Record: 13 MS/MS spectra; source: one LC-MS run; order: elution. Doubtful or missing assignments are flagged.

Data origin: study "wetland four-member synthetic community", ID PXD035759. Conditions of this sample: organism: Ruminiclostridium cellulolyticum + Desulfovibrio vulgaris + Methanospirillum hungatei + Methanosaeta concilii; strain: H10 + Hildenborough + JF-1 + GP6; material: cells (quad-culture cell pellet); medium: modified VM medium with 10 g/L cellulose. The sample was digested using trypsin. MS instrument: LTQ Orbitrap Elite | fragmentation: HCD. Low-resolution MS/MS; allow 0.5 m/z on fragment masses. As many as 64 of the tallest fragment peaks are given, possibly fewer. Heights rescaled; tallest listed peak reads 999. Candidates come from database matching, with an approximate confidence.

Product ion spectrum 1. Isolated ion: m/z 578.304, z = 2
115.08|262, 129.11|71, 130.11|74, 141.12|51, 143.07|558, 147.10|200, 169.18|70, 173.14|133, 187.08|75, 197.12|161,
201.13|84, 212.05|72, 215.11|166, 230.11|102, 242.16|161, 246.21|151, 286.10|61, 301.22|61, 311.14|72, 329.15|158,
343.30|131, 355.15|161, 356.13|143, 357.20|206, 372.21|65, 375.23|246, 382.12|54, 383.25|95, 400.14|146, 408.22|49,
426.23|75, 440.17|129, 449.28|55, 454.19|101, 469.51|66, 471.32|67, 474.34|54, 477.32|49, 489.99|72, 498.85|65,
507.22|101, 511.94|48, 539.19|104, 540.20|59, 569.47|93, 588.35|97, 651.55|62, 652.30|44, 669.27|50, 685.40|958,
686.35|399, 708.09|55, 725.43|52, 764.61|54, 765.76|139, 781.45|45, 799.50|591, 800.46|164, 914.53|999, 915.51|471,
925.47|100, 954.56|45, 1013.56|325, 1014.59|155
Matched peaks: a2+ at 115.08, y1-H2O+ at 129.11, y1-NH3+ at 130.11, b2+ at 143.07, y1+ at 147.10, b3+ at 242.16, y2+ at 246.21, y6++ at 343.30, y3-H2O+ at 357.20, y3+ at 375.23, b5-NH3+ at 454.19, b5+ at 471.32, y4+ at 474.34, y9++ at 507.22, precursor-H2O++ at 569.47, y5+ at 588.35, y6+ at 685.40, y6+ 13C at 686.35, b8+ at 781.45, y7+ at 800.46, y8+ at 914.53, y8+ 13C at 915.51, y9+ at 1013.56, y9+ 13C at 1014.59
Ranking: {"AAVNN[+0.9840]PNVEVK": "60%", "AAVN[+0.9840]NPNVEVK": "35%"}
Precursor neutral mass: 1154.593 Da

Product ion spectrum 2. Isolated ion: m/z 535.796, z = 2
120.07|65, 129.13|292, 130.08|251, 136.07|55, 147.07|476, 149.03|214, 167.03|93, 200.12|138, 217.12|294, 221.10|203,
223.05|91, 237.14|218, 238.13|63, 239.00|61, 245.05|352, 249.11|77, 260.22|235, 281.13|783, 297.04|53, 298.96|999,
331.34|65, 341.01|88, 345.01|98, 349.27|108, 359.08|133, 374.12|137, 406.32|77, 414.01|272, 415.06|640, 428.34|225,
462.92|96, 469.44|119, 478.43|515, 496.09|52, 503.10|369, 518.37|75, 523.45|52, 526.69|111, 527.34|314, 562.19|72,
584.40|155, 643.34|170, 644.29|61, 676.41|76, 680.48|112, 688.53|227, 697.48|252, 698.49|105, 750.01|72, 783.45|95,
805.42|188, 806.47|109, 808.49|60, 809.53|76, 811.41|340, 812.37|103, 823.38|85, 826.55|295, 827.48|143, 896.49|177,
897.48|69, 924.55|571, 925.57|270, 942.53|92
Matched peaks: y1-H2O+ at 129.13, y1+ at 147.07, a2+ at 217.12, b2+ at 245.05, y2+ at 260.22, y3+ at 331.34, y6++ at 349.27, b3+ at 374.12, b7++ at 406.32, y7++ at 414.01, y4+ at 428.34, b8++ at 462.92, y8++ at 478.43, precursor-H2O++ at 526.69, y5+ at 584.40, b5+ at 643.34, b5+ 13C at 644.29, y6-NH3+ at 680.48, y6+ at 697.48, y6+ 13C at 698.49, a7+ at 783.45, y7-H2O+ at 808.49, y7-NH3+ at 809.53, b7+ at 811.41, b7+ 13C at 812.37, y7+ at 826.55, y7+ 13C at 827.48, a8+ at 896.49, b8+ at 924.55, b8+ 13C at 925.57
Ranking: {"DEELRPALK": "99%"}
Modifications: none
Calculated mass: 1069.5768 Da
Share of listed intensity explained: 50%
Precursor neutral mass: 1069.577 Da
Termini: one end was not made by the enzyme

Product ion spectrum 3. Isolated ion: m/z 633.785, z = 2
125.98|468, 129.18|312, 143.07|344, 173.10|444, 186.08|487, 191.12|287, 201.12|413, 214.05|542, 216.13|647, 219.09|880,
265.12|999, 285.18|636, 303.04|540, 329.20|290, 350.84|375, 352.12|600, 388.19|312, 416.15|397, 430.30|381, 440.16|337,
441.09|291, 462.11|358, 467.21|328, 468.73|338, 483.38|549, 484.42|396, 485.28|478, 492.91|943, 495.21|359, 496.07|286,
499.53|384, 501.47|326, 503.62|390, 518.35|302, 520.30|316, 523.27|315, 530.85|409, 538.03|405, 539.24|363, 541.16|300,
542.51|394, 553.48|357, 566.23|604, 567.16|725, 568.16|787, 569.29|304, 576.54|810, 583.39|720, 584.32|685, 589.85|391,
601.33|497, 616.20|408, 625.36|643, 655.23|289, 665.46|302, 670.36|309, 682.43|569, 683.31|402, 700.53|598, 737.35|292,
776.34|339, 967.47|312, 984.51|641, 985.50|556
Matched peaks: a2+ at 186.08, b2+ at 214.05, y2+ at 265.12, y3+ at 352.12, y5+ at 567.16, b7+ at 601.33, y7+ at 737.35
Ranking: {"VNGTGTAVSQSMD": "99%"}
Modifications: none
Calculated mass: 1265.5558 Da
Share of listed intensity explained: 14%
Precursor neutral mass: 1265.555 Da
Termini: one end was not made by the enzyme

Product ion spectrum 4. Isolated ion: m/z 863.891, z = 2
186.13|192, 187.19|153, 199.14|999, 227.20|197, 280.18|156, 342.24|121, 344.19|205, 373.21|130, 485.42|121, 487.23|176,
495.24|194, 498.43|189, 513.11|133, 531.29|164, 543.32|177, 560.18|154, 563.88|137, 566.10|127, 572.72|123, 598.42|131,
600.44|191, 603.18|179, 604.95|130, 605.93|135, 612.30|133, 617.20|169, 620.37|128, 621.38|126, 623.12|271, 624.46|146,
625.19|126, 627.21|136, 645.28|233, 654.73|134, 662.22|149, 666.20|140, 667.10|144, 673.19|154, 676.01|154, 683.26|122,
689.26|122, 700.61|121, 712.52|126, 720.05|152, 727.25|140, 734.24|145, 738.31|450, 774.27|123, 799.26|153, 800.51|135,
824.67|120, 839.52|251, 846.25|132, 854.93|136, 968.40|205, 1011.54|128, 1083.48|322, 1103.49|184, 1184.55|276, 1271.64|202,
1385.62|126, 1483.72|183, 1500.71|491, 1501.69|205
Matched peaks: a2+ at 199.14, b2+ at 227.20, b3+ at 342.24, y5+ at 495.24, b5+ at 543.32, y6+ at 624.46, y8+ at 738.31, y9+ at 839.52, precursor-H2O++ at 854.93, y10+ at 968.40, y11+ at 1083.48, b11+ at 1103.49, y12+ at 1184.55, y13+ or b13-H2O+ at 1271.64, y14+ at 1385.62, y15+ at 1500.71, y15+ 13C at 1501.69
Ranking: {"LIDNSTN[+0.9840]ETGGEGFGKS": "98%"}
Modifications: deamidation on N7
Calculated mass: 1725.7693 Da
Share of listed intensity explained: 40%
Precursor neutral mass: 1725.767 Da

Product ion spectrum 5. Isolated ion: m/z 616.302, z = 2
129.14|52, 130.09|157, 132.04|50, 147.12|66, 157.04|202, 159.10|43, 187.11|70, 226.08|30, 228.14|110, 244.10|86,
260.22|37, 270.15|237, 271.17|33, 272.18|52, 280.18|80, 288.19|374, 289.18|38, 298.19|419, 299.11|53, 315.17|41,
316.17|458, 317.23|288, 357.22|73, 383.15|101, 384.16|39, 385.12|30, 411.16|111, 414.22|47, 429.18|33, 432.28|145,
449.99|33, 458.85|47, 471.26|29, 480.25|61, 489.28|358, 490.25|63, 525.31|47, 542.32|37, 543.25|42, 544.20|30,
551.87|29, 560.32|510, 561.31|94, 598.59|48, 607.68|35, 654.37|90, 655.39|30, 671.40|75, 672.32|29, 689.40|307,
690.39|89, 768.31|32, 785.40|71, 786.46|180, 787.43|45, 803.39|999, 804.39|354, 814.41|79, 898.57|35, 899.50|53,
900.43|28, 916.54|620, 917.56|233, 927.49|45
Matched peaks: y1-H2O+ at 129.14, y1-NH3+ at 130.09, y1+ at 147.12, immonium W at 159.10, y2+ at 260.22, a2+ at 288.19, b2-H2O+ at 298.19, b2+ at 316.17, y3+ at 317.23, b3-H2O+ at 411.16, y4-H2O+ at 414.22, b3+ at 429.18, y4+ at 432.28, y9++ at 458.85, y5-H2O+ at 471.26, y5+ at 489.28, y5+ 13C at 490.25, b4-H2O+ at 525.31, y6-H2O+ at 542.32, b4+ at 543.25, y10++ at 551.87, y6+ at 560.32, y6+ 13C at 561.31, b5-H2O+ at 654.37, y7-H2O+ at 671.40, y7+ at 689.40, y7+ 13C at 690.39, y8-H2O+ at 785.40, y8-NH3+ at 786.46, y8-NH3+ 13C at 787.43, y8+ at 803.39, y8+ 13C at 804.39, y9-NH3+ at 899.50, y9-NH3+ 13C at 900.43, y9+ at 916.54, y9+ 13C at 917.56
Ranking: {"EWINEAGN[+0.9840]GLK": "99%"}
Modifications: deamidation on N8
Calculated mass: 1230.5881 Da
Share of listed intensity explained: 79%
Precursor neutral mass: 1230.589 Da

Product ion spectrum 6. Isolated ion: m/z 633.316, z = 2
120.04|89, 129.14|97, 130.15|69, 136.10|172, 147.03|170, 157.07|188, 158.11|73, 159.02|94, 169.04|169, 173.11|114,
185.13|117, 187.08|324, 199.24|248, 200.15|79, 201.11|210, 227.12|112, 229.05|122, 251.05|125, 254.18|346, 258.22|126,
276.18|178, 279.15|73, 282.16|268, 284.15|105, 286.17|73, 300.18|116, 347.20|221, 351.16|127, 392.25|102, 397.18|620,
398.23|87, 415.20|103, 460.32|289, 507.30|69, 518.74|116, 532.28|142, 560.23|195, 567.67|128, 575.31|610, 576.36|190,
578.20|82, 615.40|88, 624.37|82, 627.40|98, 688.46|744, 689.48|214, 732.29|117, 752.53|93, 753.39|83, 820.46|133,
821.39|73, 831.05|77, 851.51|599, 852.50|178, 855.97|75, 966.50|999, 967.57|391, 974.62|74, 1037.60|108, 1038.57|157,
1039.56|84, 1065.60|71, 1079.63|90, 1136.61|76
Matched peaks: y1-H2O+ at 129.14, immonium Y at 136.10, y1+ at 147.03, a2+ at 159.02, b2-H2O+ at 169.04, b2+ at 187.08, y2+ at 276.18, y5-H2O++ at 279.15, b3-H2O+ at 282.16, b3+ at 300.18, y3+ at 347.20, b4-H2O+ at 397.18, b4-H2O+ 13C at 398.23, b4+ at 415.20, y4+ at 460.32, b5-H2O+ at 560.23, y5+ at 575.31, y5+ 13C at 576.36, b5+ at 578.20, precursor-H2O++ at 624.37, y6+ at 688.46, y6+ 13C at 689.48, y7+ at 851.51, y7+ 13C at 852.50, y8+ at 966.50, y8+ 13C at 967.57, y9+ at 1079.63, y10+ at 1136.61
Ranking: {"EGIDYIN[+0.9840]LAEK": "99%"}
Modifications: deamidation on N7
Calculated mass: 1264.6187 Da
Share of listed intensity explained: 64%
Precursor neutral mass: 1264.617 Da

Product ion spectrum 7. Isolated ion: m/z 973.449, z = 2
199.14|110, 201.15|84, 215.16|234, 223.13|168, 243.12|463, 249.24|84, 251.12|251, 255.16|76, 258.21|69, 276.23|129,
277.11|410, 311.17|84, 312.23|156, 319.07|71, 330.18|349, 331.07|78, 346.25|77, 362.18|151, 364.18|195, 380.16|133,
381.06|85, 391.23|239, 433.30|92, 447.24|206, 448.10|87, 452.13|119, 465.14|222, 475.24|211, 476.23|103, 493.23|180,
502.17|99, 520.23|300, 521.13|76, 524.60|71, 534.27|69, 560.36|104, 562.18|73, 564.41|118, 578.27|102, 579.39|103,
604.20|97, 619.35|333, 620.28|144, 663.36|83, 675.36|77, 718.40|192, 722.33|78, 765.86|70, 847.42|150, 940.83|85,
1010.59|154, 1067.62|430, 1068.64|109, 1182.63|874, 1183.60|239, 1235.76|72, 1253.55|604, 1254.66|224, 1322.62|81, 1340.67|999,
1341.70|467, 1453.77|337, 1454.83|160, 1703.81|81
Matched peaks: a2+ at 215.16, b2+ at 243.12, y2-H2O+ at 258.21, y2+ at 276.23, b3-H2O+ at 312.23, b3+ at 330.18, y3+ at 391.23, b4-H2O+ at 475.24, b4+ at 493.23, y4-H2O+ at 502.17, y4+ at 520.23, y4+ 13C at 521.13, y9++ at 534.27, a5+ at 578.27, y5+ at 619.35, y5+ 13C at 620.28, b6-H2O+ at 675.36, y6+ at 718.40, y7+ at 847.42, y8+ at 1010.59, y9+ at 1067.62, y9+ 13C at 1068.64, y10+ at 1182.63, y10+ 13C at 1183.60, y11-H2O+ at 1235.76, y11+ at 1253.55, y11+ 13C at 1254.66, y12-H2O+ at 1322.62, y12+ at 1340.67, y12+ 13C at 1341.70, y13+ at 1453.77, y13+ 13C at 1454.83, y15+ at 1703.81
Ranking: {"LESYLSAN[+0.9840]GYEVVEDEK": "99%"}
Modifications: deamidation on N8
Calculated mass: 1944.8840 Da
Share of listed intensity explained: 69%
Precursor neutral mass: 1944.883 Da

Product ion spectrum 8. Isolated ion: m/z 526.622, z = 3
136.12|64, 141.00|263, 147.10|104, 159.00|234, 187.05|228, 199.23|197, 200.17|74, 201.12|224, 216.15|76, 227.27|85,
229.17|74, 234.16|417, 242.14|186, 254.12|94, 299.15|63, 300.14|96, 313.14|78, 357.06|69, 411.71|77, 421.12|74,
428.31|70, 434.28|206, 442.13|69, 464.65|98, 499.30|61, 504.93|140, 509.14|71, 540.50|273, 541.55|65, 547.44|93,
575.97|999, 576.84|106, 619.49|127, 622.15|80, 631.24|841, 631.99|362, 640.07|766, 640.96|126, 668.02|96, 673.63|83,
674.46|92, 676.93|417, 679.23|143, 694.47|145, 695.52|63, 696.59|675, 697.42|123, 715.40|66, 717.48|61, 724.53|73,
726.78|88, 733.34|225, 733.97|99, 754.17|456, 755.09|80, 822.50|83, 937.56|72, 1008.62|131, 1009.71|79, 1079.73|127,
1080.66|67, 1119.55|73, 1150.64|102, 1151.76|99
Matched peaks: y1+ at 147.10, a2+ at 159.00, b2+ at 187.05, y2-H2O+ at 216.15, y2+ at 234.16, b3+ at 300.14, y7++ at 411.71, b4+ at 428.31, y4+ at 434.28, y13+++ at 464.65, b5+ at 499.30, y9++ at 504.93, y10++ at 540.50, y5+ at 547.44, y11++ at 575.97, y12++ at 640.07, y6+ at 694.47, y6+ 13C at 695.52, y13++ at 696.59, y14++ at 754.17, y7+ at 822.50, y8+ at 937.56, y9+ at 1008.62, y9+ 13C at 1009.71, y10+ at 1079.73, y10+ 13C at 1080.66, y11+ at 1150.64
Ranking: {"AN[+0.9840]IQAAADKFISISK": "98%"}
Modifications: deamidation on N2
Calculated mass: 1576.8461 Da
Share of listed intensity explained: 53%
Precursor neutral mass: 1576.844 Da

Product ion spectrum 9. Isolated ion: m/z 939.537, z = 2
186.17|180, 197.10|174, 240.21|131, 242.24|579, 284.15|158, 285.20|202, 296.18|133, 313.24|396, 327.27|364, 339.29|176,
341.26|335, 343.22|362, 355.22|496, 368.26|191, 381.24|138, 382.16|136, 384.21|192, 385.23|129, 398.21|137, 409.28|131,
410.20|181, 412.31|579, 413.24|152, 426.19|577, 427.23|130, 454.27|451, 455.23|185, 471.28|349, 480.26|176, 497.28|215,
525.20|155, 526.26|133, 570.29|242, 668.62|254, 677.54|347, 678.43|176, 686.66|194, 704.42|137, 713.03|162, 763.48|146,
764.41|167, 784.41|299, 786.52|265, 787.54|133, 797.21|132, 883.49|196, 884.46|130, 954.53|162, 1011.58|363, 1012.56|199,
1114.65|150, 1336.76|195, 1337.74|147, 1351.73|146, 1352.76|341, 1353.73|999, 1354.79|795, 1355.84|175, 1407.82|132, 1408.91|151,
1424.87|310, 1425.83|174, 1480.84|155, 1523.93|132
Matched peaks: b3+ at 242.24, a4+ at 327.27, y3+ at 343.22, b4+ at 355.22, b5+ at 454.27, b5+ 13C at 455.23, y4+ at 471.28, a6+ at 497.28, b6+ at 525.20, y5+ at 570.29, y13++ at 677.54, y14++ at 713.03, b9+ at 764.41, y7+ at 786.52, y7+ 13C at 787.54, y10+ at 1114.65, y13+ at 1353.73, y13+ 13C at 1354.79, b15+ at 1407.82, y14+ at 1424.87, y14+ 13C at 1425.83, y15+ at 1523.93
Ranking: {"AGLIVAPAAQTVTDVKPLN": "99%"}
Modifications: none
Calculated mass: 1877.0622 Da
Share of listed intensity explained: 46%
Precursor neutral mass: 1877.059 Da
Termini: one end was not made by the enzyme

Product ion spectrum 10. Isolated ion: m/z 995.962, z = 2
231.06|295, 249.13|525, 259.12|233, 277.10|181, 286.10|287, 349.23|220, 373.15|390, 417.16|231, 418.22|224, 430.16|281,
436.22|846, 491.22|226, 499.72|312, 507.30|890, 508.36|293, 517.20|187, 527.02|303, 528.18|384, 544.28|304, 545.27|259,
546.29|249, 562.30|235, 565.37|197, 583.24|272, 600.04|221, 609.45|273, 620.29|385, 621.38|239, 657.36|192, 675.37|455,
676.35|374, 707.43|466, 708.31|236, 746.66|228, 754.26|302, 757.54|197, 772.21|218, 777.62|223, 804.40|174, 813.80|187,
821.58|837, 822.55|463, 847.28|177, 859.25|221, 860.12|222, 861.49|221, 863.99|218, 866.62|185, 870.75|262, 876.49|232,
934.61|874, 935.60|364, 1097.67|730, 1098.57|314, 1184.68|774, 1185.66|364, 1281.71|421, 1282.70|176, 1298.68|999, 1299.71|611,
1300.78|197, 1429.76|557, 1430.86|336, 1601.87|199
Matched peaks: a2+ at 249.13, b2-H2O+ at 259.12, b2+ at 277.10, y3+ at 349.23, b3-H2O+ at 373.15, b4-H2O+ at 430.16, y4+ at 436.22, y5+ at 507.30, y5+ 13C at 508.36, b5-H2O+ at 544.28, b5+ at 562.30, y6+ at 620.29, b6-H2O+ at 675.37, y7+ at 707.43, y7+ 13C at 708.31, y8-NH3+ at 804.40, y8+ at 821.58, y8+ 13C at 822.55, b8-H2O+ at 876.49, y9+ at 934.61, y9+ 13C at 935.60, y10+ at 1097.67, y10+ 13C at 1098.57, y11+ at 1184.68, y11+ 13C at 1185.66, y12+ at 1298.68, y12+ 13C at 1299.71, y13+ at 1429.76, y13+ 13C at 1430.86
Ranking: {"EFNGNMNSYLNSLASTTK": "99%"}
Modifications: none
Calculated mass: 1989.9102 Da
Share of listed intensity explained: 61%
Precursor neutral mass: 1989.909 Da
Termini: one end was not made by the enzyme

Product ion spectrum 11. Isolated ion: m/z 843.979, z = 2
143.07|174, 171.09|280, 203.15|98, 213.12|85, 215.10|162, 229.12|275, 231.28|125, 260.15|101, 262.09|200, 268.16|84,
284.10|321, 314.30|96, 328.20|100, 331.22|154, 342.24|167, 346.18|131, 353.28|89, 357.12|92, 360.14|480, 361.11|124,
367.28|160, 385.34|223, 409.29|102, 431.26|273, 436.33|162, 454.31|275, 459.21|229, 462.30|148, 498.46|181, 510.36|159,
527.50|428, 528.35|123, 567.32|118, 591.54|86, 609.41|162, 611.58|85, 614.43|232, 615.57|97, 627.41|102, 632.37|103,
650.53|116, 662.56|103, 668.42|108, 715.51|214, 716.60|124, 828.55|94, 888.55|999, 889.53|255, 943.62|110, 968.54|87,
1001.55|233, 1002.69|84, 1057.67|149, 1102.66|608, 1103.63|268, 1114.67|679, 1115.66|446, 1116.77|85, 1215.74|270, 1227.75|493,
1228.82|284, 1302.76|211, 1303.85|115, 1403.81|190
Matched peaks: a2+ at 143.07, b2+ at 171.09, y2+ at 262.09, b3+ at 284.10, b4-H2O+ at 367.28, b4+ at 385.34, b5-H2O+ at 454.31, y4+ at 462.30, b6-H2O+ at 567.32, y6+ at 662.56, b7-H2O+ at 668.42, y8+ at 888.55, y8+ 13C at 889.53, y9+ at 1001.55, y9+ 13C at 1002.69, y10+ at 1102.66, y10+ 13C at 1103.63, y11+ at 1215.74, y12+ at 1302.76, y12+ 13C at 1303.85, y13+ at 1403.81
Ranking: {"AVLTSITIPESLTVKD": "99%"}
Modifications: none
Calculated mass: 1685.9451 Da
Share of listed intensity explained: 41%
Precursor neutral mass: 1685.943 Da
Termini: one end was not made by the enzyme

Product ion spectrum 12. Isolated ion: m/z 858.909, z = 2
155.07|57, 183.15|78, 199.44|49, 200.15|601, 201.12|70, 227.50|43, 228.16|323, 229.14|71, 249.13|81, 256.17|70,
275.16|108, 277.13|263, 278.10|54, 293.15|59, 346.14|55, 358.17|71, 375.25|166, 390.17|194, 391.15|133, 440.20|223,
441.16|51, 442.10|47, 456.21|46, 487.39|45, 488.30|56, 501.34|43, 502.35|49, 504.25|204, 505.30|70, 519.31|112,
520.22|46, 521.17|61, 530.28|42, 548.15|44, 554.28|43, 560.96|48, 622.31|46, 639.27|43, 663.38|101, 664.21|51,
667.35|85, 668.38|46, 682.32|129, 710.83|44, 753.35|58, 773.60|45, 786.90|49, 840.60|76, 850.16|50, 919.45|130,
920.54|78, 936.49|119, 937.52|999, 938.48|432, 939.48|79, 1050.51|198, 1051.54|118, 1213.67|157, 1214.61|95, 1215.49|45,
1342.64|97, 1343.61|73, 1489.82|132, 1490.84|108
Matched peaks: a2+ at 200.15, b2+ at 228.16, y3+ at 275.16, b3-NH3+ at 358.17, b3+ at 375.25, y4+ at 390.17, b4-NH3+ at 487.39, y5-H2O+ at 501.34, b4+ at 504.25, b4+ 13C at 505.30, y5+ at 519.31, y5+ 13C at 520.22, a5+ at 639.27, b5+ at 667.35, b5+ 13C at 668.38, y6+ at 682.32, y7+ at 753.35, precursor-H2O++ at 850.16, y9-H2O+ at 919.45, y9-H2O+ 13C at 920.54, a8+ at 936.49, y9+ at 937.52, y9+ 13C at 938.48, y10+ at 1050.51, y10+ 13C at 1051.54, y11+ at 1213.67, y11+ 13C at 1214.61, y12+ at 1342.64, y12+ 13C at 1343.61, y13+ at 1489.82, y13+ 13C at 1490.84
Ranking: {"NIFEYLPSAYEN[+0.9840]GAK": "98%"}
Modifications: deamidation on N12
Calculated mass: 1715.8043 Da
Share of listed intensity explained: 69%
Precursor neutral mass: 1715.803 Da

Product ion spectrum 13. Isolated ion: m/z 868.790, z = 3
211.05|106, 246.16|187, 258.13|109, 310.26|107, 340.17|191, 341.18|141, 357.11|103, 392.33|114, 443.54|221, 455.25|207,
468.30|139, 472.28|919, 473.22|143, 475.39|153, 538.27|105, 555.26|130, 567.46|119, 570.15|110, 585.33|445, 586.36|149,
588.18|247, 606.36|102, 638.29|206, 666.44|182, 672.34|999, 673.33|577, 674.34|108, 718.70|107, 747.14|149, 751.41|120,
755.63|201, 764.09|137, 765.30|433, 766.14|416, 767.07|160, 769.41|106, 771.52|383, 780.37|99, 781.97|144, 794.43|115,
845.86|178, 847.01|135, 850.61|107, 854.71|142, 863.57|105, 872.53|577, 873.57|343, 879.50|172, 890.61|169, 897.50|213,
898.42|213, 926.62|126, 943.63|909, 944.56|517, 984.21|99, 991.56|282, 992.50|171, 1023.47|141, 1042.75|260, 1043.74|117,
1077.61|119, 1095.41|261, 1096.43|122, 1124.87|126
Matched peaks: y2+ at 246.16, b3-H2O+ at 310.26, y4-NH3+ at 455.25, y4+ at 472.28, y4+ 13C at 473.22, y5-H2O+ at 567.46, y5+ at 585.33, y5+ 13C at 586.36, b5+ at 606.36, y6+ at 672.34, y6+ 13C at 673.33, b6-H2O+ at 751.41, y14++ at 755.63, b6+ at 769.41, y7+ at 771.52, b14++ at 781.97, y16++ at 854.71, y8+ at 872.53, y8+ 13C at 873.57, b8-H2O+ at 879.50, b8+ at 897.50, y9+ at 943.63, y9+ 13C at 944.56, y10+ at 1042.75, y10+ 13C at 1043.74, b10-H2O+ at 1077.61, b10+ at 1095.41, b10+ 13C at 1096.43
Ranking: {"LTIDYYGAPTPIQ[+0.9840]QVATVSIPEAR": "50%", "LTIDYYGAPTPIQQ[+0.9840]VATVSIPEAR": "45%"}
Precursor neutral mass: 2603.348 Da